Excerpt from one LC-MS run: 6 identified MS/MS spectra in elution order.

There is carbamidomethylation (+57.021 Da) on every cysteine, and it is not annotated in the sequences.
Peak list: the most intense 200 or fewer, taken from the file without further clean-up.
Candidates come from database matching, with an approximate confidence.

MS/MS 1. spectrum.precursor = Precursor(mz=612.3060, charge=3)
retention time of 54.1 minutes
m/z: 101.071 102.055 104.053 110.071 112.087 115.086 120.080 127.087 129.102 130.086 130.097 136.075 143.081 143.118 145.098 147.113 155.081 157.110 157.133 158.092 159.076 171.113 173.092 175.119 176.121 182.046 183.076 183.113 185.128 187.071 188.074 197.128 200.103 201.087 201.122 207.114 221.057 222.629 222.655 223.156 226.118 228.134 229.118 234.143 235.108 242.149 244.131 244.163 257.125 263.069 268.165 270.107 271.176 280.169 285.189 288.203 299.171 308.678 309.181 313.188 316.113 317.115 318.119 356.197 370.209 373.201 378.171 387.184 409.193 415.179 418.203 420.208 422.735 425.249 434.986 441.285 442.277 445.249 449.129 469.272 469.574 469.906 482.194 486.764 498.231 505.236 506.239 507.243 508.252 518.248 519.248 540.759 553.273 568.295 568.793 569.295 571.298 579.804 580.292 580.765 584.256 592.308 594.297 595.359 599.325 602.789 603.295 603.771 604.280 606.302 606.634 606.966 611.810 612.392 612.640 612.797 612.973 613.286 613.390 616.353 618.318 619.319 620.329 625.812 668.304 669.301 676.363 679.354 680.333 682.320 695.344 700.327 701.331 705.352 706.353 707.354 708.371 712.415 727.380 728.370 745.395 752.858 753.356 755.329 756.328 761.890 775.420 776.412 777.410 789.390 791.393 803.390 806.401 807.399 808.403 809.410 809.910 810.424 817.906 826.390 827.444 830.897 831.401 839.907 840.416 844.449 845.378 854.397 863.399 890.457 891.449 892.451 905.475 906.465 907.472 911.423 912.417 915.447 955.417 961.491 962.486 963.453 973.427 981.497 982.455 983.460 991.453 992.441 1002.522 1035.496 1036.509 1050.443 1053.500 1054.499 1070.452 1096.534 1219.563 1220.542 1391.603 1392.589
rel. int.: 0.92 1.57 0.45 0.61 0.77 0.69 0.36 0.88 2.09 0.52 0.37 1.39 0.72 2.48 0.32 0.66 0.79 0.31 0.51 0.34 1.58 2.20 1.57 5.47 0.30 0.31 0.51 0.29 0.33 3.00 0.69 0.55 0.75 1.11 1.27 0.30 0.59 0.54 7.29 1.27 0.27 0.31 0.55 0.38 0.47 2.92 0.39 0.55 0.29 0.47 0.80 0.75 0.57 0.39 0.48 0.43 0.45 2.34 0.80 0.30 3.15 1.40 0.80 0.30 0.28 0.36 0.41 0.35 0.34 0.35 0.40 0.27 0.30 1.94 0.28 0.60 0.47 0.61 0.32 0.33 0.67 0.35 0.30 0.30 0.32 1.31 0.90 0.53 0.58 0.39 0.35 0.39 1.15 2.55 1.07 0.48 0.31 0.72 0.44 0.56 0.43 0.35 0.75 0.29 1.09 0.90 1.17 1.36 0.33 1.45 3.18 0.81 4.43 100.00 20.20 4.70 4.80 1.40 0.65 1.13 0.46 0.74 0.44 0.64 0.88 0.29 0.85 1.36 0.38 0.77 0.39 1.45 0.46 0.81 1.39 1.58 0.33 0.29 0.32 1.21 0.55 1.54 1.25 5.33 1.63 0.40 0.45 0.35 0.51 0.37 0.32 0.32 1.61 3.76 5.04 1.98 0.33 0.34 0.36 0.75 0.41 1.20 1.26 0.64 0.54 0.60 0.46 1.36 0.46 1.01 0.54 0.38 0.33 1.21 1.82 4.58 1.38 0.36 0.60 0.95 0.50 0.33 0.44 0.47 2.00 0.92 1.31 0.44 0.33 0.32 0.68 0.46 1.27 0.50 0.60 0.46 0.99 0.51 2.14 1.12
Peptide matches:
1. EAIDRDYQVEGDLRR (prob. 0.99)
Fragment assignments: 222.66: y3 2+ | 175.12: y1 | 606.63: precursor-NH3 3+ | 568.30: y9 2+ | 308.68: y5 2+ | 1391.60: b12 | 173.09: a2 | 102.06: a1 | 752.86: b13 2+ | 606.30: precursor-H2O 3+ | 700.33: b6 | 136.08: immonium Y | 991.45: b8 | 223.16: y3 2+ M+1 | 831.40: b14 2+ M+1 | 753.36: b13 2+ M+1 | 728.37: y6-NH3 | 830.90: b14 2+ | 616.35: y5 | 201.09: b2 | 599.33: y5-NH3 | 568.79: y9 2+ M+1 | 1219.56: b10 | 101.07: immonium Q | 606.97: precursor-NH3 3+ M+1 | 309.18: y5 2+ M+1 | 112.09: immonium R-NH3 | 682.32: b6-H2O | 625.81: y10 2+ | 844.45: y7 | 745.40: y6 | 183.08: b2-H2O | 569.30: y14 3+ | 845.38: b7-H2O | 863.40: b7 | 701.33: b6 M+1 | 973.43: b8-H2O | 827.44: y7-NH3 | 695.34: y11-NH3 2+ | 280.17: y4 2+ | 817.91: y13 2+ | 373.20: y6 2+ | 158.09: y1-NH3 | 963.45: a8 | 727.38: y6-H2O | 157.11: y1-H2O | 486.76: y8 2+ | 176.12: y1 M+1 | 422.74: y7 2+
Probable second peptide in the scan: DAEVTSLSGGER, 2+, precursor 610.79. Ions: 187.07: b2 | 316.11: b3 | 415.18: b4 | 418.20: y4 | 505.24: y5 | 618.32: y6 | 705.35: y7 | 806.40: y8

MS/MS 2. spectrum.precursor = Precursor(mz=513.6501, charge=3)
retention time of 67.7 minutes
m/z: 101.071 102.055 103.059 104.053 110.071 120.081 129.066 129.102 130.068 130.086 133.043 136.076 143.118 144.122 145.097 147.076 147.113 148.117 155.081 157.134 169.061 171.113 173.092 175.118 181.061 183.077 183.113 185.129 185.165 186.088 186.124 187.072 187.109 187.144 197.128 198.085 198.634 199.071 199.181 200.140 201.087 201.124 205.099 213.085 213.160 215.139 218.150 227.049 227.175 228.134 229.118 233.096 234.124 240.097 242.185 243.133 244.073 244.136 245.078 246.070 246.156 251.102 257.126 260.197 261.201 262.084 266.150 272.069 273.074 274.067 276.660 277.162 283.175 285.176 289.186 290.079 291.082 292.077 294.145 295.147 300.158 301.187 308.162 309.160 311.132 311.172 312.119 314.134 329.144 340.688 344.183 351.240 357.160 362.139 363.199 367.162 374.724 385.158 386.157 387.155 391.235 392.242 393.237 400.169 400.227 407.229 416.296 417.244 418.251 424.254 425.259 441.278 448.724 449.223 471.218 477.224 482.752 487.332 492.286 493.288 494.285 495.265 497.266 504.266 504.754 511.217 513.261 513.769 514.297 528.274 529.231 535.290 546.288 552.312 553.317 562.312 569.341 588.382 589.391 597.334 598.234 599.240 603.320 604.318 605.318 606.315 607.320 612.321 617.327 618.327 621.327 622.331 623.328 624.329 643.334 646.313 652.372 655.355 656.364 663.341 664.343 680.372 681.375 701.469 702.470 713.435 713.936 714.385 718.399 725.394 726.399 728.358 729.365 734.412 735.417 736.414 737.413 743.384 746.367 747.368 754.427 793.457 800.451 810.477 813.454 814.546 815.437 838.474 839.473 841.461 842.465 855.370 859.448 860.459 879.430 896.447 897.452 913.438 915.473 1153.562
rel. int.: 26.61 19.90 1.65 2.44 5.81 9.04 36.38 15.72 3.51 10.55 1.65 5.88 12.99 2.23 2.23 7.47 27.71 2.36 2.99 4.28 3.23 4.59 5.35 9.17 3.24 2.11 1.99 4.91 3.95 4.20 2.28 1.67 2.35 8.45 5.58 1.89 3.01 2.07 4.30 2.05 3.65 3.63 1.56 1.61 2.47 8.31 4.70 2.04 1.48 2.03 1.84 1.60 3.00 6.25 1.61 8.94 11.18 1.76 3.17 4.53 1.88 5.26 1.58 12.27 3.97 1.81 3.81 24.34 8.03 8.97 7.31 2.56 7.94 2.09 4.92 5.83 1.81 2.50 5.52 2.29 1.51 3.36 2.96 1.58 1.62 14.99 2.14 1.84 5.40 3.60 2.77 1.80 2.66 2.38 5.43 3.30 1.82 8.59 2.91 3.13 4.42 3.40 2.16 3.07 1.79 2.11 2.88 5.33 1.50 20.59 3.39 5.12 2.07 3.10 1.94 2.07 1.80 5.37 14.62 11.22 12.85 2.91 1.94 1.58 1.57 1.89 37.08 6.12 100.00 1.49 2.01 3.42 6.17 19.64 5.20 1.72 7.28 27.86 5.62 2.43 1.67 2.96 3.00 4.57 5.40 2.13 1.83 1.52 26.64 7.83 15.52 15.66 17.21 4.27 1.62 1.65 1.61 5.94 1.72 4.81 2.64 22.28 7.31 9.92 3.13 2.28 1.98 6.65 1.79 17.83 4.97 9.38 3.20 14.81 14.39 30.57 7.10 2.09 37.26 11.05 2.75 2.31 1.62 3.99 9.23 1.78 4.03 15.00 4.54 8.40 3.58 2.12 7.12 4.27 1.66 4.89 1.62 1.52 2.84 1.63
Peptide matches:
1. ITRPEQIITALKR (prob. 0.90)
Fragment assignments: 588.38: y5 | 101.07: immonium Q | 102.06: immonium E | 725.39: b6 | 838.47: b7 | 701.47: y6 | 175.12: y1 | 187.14: a2 | 215.14: b2 | 569.34: a5 | 589.39: y5 M+1 | 197.13: b2-H2O | 363.20: b6 2+ | 487.33: y4 | 726.40: b6 M+1 | 839.47: b7 M+1 | 810.48: a7 | 702.47: y6 M+1 | 416.30: y3 | 597.33: b5 | 186.12: b3 2+ | 713.44: y12 2+ | 200.14: y3-NH3 2+ | 713.94: y12 2+ M+1 | 351.24: y6 2+ | 814.55: y7 | 103.06: immonium E M+1
Probable second peptide in the scan: ECLETMLK, 2+, precursor 512.24. Ions: 147.11: y1 | 260.20: y2 | 290.08: b2 | 391.24: y3 | 492.29: y4 | 621.33: y5 | 734.41: y6

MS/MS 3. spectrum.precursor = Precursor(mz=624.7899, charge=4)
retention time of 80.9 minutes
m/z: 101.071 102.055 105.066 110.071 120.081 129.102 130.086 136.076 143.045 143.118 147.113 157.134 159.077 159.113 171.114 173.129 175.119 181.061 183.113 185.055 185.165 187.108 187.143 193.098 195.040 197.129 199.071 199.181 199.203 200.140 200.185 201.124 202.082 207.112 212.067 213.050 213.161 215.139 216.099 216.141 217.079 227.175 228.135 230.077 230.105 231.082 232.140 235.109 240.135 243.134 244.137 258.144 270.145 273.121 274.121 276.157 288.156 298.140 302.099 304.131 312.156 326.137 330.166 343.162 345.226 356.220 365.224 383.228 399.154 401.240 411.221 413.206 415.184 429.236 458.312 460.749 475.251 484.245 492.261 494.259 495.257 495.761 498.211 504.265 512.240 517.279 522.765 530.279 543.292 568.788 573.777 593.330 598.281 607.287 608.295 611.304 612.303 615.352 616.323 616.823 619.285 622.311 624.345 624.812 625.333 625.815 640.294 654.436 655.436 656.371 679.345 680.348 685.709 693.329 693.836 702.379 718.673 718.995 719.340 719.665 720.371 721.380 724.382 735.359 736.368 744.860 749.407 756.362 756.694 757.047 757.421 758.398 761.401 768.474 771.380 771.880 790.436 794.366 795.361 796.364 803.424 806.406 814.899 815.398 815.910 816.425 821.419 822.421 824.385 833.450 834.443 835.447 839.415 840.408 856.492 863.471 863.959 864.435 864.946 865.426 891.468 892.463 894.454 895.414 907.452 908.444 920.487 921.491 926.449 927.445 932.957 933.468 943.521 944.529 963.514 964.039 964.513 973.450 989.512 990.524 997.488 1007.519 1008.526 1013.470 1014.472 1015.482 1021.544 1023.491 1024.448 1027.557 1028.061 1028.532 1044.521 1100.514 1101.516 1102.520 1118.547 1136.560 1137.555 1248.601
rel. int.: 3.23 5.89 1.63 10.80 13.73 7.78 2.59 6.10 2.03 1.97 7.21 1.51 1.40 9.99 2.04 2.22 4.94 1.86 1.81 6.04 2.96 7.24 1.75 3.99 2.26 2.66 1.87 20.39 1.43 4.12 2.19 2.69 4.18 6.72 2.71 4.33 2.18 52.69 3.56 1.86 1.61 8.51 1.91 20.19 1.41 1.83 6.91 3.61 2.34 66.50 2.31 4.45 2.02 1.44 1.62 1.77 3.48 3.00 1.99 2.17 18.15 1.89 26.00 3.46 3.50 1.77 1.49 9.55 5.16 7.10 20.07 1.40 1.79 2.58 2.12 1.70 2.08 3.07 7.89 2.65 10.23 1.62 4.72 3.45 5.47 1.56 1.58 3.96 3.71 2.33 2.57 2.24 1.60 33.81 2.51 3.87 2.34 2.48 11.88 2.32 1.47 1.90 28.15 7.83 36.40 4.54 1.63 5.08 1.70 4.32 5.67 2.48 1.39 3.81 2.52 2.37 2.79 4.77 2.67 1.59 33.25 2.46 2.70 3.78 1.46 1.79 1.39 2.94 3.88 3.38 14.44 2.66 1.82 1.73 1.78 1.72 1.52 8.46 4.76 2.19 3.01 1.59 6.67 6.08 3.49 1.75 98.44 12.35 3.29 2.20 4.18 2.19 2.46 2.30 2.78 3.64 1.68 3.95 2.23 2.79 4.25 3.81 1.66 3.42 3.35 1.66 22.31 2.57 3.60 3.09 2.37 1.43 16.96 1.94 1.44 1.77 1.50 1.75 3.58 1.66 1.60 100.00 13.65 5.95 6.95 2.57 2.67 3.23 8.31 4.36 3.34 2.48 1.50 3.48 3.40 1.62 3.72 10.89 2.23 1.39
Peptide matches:
1. DNLCEHVSGVHGFHLDGFAQEK (prob. 0.90)
Fragment assignments: 230.08: b2 | 120.08: immonium F | 110.07: immonium H | 794.37: y7 | 129.10: y1-H2O | 147.11: y1 | 814.90: y15 2+ | 815.40: y15 2+ M+1 | 102.06: immonium E | 679.35: y6 | 258.14: y2-H2O | 213.05: b2-NH3 | 202.08: a2 | 864.44: y16 2+ | 756.69: y20 3+ M+1 | 693.33: y12 2+ | 343.16: b3 | 907.45: y8 | 101.07: immonium Q | 756.36: y20 3+ | 718.67: y19 3+ | 212.07: b2-H2O | 130.09: y1-NH3 | 693.84: y12 2+ M+1 | 680.35: y6 M+1 | 932.96: y17 2+ | 475.25: y4 | 622.31: y5 | 326.14: b3-NH3 | 231.08: b2 M+1 | 771.38: y14 2+ | 276.16: y2 | 771.88: y14 2+ M+1 | 997.49: y18 2+ | 522.77: y9 2+ | 1044.52: y9 | 1248.60: y11
Probable second peptide in the scan: LESVTLDM(+15.99)LGR, 2+, precursor 625.33. Ions: 175.12: y1 | 232.14: y2 | 243.13: b2 | 330.17: b3 | 345.23: y3 | 429.24: b4 | 492.26: y4 | 607.29: y5 | 720.37: y6 | 758.40: b7 | 821.42: y7 | 920.49: y8 | 1007.52: y9 | 1136.56: y10

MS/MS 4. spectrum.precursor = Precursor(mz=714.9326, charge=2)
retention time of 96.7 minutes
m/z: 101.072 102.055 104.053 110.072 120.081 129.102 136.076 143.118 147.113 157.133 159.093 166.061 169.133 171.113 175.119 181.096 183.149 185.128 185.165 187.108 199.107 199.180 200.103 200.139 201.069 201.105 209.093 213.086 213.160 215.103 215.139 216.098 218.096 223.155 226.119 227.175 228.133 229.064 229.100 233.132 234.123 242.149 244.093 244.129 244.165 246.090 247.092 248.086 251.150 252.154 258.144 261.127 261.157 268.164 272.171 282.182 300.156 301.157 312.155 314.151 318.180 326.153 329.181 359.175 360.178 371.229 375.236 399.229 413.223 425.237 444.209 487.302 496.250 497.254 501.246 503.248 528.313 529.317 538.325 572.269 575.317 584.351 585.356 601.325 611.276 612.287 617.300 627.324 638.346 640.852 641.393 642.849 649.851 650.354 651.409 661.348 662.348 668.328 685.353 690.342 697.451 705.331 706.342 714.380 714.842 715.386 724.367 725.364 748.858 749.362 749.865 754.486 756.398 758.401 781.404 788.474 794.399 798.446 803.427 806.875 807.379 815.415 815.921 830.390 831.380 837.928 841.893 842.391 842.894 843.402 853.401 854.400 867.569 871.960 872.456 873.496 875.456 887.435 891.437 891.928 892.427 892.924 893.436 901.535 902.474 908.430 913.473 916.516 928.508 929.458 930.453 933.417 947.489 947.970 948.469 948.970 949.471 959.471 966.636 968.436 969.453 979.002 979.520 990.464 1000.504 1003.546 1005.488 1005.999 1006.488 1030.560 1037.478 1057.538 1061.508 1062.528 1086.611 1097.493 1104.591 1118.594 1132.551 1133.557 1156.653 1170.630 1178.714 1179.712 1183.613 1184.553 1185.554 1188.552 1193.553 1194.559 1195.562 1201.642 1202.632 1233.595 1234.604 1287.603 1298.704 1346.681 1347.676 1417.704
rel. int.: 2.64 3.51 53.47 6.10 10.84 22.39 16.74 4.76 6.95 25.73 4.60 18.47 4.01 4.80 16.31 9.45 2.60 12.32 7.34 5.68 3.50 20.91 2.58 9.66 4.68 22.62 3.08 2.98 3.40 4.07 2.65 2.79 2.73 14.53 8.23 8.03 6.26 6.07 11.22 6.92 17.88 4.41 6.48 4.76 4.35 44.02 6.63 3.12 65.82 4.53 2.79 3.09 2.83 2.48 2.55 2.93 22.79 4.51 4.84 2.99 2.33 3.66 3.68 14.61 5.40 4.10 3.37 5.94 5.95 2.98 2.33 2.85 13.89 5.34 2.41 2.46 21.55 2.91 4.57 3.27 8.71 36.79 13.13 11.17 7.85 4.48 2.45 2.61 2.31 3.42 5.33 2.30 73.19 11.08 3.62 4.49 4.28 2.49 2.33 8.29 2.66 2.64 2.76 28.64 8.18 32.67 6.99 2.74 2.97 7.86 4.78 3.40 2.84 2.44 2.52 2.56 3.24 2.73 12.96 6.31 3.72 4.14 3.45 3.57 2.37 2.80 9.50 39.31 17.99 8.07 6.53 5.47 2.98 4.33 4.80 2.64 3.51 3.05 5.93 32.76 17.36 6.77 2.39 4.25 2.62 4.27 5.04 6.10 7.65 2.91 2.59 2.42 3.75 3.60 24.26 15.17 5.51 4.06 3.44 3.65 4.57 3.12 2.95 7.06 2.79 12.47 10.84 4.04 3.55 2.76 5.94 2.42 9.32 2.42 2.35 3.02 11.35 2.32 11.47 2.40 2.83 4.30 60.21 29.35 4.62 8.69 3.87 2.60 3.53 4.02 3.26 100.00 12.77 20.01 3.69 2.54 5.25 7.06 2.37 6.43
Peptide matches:
1. LHPDVLLLPIGNK (prob. 0.90)
Fragment assignments: 251.15: b2 | 1178.71: y11 | 1179.71: y11 M+1 | 129.10: y1-H2O | 528.31: y5 | 223.16: a2 | 147.11: y1 | 110.07: immonium H | 641.39: y6 | 244.13: y2-NH3 | 252.15: b2 M+1 | 966.64: y9 | 754.49: y7 | 867.57: y8 | 529.32: y5 M+1 | 261.16: y2 | 318.18: y3
Probable second peptide in the scan: MNLVADRFPGADEIDSAYR, 3+, precursor 714.01. Ions: 175.12: y1 | 246.09: b2 | 359.18: b3 | 496.25: y4 | 611.28: y5 | 853.40: y7 | 968.44: y8

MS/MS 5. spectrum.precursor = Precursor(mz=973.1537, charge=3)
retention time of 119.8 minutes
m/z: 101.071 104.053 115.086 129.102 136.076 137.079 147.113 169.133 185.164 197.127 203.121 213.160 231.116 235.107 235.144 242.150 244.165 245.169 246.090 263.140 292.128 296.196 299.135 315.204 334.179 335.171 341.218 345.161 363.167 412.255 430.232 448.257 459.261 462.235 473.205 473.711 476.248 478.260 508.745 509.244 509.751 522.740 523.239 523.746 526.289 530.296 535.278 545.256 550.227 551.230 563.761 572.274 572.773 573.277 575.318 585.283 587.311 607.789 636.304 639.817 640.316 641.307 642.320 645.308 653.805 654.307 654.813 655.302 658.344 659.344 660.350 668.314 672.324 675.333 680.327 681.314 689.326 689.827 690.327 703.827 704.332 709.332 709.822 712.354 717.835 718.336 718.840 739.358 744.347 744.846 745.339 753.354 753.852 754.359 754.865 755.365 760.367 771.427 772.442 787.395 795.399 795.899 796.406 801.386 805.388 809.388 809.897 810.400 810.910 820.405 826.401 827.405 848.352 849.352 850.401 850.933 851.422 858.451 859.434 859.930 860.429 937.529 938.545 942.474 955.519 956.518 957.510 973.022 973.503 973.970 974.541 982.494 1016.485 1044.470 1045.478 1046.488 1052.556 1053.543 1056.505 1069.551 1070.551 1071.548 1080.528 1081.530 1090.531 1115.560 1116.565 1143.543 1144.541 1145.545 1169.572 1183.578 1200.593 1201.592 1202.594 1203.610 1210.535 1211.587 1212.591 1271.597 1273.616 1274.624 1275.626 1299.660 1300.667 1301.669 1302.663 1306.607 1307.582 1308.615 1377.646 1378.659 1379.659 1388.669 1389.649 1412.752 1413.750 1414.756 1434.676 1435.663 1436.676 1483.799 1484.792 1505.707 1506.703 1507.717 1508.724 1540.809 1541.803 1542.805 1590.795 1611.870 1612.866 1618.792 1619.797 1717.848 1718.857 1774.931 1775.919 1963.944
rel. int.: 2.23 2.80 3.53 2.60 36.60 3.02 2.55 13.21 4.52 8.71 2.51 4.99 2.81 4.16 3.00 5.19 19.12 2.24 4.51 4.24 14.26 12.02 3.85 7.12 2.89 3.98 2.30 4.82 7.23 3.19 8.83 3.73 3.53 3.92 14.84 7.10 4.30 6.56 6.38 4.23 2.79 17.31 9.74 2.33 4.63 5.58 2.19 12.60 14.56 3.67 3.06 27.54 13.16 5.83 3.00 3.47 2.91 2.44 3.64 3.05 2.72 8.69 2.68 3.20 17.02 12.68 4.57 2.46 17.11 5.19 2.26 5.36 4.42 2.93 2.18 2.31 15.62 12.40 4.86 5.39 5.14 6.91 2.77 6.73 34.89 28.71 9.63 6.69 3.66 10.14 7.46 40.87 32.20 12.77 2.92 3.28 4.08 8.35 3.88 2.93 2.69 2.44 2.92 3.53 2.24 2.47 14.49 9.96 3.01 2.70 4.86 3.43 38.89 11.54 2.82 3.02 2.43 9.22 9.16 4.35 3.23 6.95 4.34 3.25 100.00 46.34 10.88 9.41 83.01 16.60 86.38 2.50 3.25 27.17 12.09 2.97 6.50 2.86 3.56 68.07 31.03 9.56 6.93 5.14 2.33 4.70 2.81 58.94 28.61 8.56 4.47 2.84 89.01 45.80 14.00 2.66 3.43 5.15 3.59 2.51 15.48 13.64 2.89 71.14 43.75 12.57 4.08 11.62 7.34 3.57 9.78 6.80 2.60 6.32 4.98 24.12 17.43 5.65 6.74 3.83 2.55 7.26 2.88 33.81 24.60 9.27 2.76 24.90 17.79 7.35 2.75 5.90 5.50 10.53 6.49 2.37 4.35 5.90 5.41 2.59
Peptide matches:
1. YRDDPSNPVVYAGAIVMNPSLLDDAPK (prob. 0.99)
Fragment assignments: 955.52: y9 | 1200.59: y11 | 1299.66: y12 | 1069.55: y10 | 1143.54: b10 | 956.52: y9 M+1 | 1201.59: y11 M+1 | 1300.67: y12 M+1 | 753.35: b14 2+ | 848.35: b7 | 136.08: immonium Y | 717.84: b13 2+ | 1505.71: b14 | 753.85: b14 2+ M+1 | 1070.55: y10 M+1 | 718.34: b13 2+ M+1 | 1144.54: b10 M+1 | 572.27: b10 2+ | 1044.47: b9 | 1540.81: y15 | 1506.70: b14 M+1 | 1412.75: y13 | 244.17: y2 | 1541.80: y15 M+1 | 1413.75: y13 M+1 | 522.74: b9 2+ | 658.34: y6 | 653.81: b11 2+ | 689.33: b12 2+ | 473.21: b8 2+ | 550.23: b4 | 809.90: b15 2+ | 292.13: int YAG | 1202.59: y11 M+2 | 169.13: int PV-CO | 572.77: b10 2+ M+1 | 754.36: b14 2+ M+2 | 654.31: b11 2+ M+1 | 545.26: y5 | 1301.67: y12 M+2 | 689.83: b12 2+ M+1 | 1045.48: b9 M+1 | 296.20: int PVV | 1306.61: b11 | 849.35: b7 M+1 | 1618.79: b15 | 744.85: b14-NH3 2+ | 810.40: b15 2+ M+1 | 1377.65: b12 | 523.24: b9 2+ M+1 | 718.84: b13 2+ M+2 | 1071.55: y10 M+2 | 1507.72: b14 M+2 | 858.45: y8 | 859.43: b16 2+ | 430.23: y4 | 197.13: int PV | 641.31: y6-NH3 | 1145.55: b10 M+2 | 771.43: y7 | 1542.81: y15 M+2 | 1483.80: y14 | 363.17: int YAGA | 315.20: y3 | 473.71: b8 2+ M+1 | 709.33: b13-NH3 2+ | 1378.66: b12 M+1 | 1434.68: b13 | 478.26: y9 2+ | 1619.80: b15 M+1 | 1774.93: y17 | 1611.87: y16 | 573.28: b10 2+ M+2 | 1414.76: y13 M+2 | 530.30: int PVVYA | 1612.87: y16 M+1 | 1775.92: y17 M+1 | 242.15: int GAI | 659.34: y6 M+1 | 213.16: int IV | 690.33: b12 2+ M+2 | 345.16: int VMN | 526.29: int PSLLD | 654.81: b11 2+ M+2 | 185.16: int IV-CO | 246.09: int MN | 859.93: b16 2+ M+1 | 1718.86: b16 M+1 | 263.14: int VY | 235.11: int YA | 1302.66: y12 M+3 | 299.14: int PSN | 551.23: b4 M+1 | 744.35: b14-H2O 2+ | 459.26: int PVVY | 801.39: b15-NH3 2+ | 1016.49: a9 | 860.43: b16 2+ M+2 | 563.76: b10-NH3 2+ | 137.08: immonium Y M+1 | 850.93: b16-NH3 2+ | 235.14: int VY-CO | 1046.49: b9 M+2 | 754.87: b14 2+ M+3 | 334.18: int VYA | 1484.79: y14 M+1 | 1183.58: y11-NH3 | 231.12: int VM | 104.05: immonium M | 1508.72: b14 M+3 | 1590.80: a15 | 1379.66: b12 M+2 | 129.10: y1-H2O | 147.11: y1 | 203.12: int VM-CO | 1717.85: b16 | 523.75: b9 2+ M+2 | 341.22: int GAIV | 660.35: y6 M+2 | 245.17: y2 M+1 | 535.28: y10 2+ | 680.33: b12-H2O 2+

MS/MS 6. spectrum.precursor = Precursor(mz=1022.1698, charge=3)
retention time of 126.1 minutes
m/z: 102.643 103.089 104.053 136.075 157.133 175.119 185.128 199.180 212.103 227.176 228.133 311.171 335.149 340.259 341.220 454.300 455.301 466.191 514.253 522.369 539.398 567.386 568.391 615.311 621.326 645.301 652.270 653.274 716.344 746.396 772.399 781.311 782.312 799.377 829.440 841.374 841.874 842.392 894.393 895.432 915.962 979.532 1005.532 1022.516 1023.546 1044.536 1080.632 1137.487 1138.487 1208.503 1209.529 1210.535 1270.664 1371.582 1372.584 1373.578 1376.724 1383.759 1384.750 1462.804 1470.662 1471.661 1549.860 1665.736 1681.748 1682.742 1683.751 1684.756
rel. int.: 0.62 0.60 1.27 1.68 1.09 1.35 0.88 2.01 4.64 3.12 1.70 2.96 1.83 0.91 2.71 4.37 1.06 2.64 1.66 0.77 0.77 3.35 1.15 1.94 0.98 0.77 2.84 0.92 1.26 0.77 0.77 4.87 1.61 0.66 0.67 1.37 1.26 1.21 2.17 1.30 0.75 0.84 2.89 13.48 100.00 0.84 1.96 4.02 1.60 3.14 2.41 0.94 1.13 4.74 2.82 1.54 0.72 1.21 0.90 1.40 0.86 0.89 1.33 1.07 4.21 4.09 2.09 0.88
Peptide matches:
1. LIINLPSTVEMATPNVYADQIEWMCR (prob. 0.99)
Fragment assignments: 781.31: y5 | 1371.58: y10 | 212.10: int PN | 454.30: b4 | 1681.75: y13 | 1682.74: y13 M+1 | 1137.49: y8 | 567.39: b5 | 1208.50: y9 | 227.18: b2 | 311.17: int PNV | 652.27: y4 | 1372.58: y10 M+1 | 341.22: int IIN | 466.19: y3 | 894.39: y6 | 1683.75: y13 M+2 | 199.18: a2 | 1080.63: b10 | 335.15: y2 | 228.13: int IN | 136.08: immonium Y | 514.25: int PSTVE | 782.31: y5 M+1 | 1138.49: y8 M+1 | 1373.58: y10 M+2 | 1462.80: b14-H2O | 841.37: y13 2+ | 175.12: y1 | 104.05: immonium M | 841.87: y13 2+ M+1 | 1383.76: b13 | 568.39: b5 M+1 | 455.30: b4 M+1 | 653.27: y4 M+1 | 340.26: b3 | 1471.66: y11 M+1 | 1684.76: y13 M+3 | 1470.66: y11

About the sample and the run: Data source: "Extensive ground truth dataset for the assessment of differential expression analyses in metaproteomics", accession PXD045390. The protease used was trypsin. The instrument in this experiment was Orbitrap Exploris 480; ions were fragmented by HCD.